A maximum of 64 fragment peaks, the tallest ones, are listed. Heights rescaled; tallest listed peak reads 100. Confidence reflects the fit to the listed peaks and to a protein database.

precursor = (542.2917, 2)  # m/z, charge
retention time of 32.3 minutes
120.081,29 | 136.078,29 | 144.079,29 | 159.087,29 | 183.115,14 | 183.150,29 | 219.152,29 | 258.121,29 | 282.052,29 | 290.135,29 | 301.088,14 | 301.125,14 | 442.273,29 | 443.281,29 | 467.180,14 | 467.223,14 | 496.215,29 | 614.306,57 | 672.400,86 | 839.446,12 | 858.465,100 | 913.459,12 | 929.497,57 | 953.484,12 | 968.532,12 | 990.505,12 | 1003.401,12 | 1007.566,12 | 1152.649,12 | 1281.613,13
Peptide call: GPAWMVPLGR [highly likely]
Precursor mass error: -0.6 ppm
Intensity explained: 23%
Bond coverage: 3 of 9
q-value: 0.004
Species: Cicer arietinum
Observed mass: 1082.569 Da
Peak assignments: 442.273 y_4, 858.465 y_7, 929.497 y_8

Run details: The sample analysed here came from Cicer arietinum. The digesting enzyme was trypsin. MS instrument: TripleTOF 6600.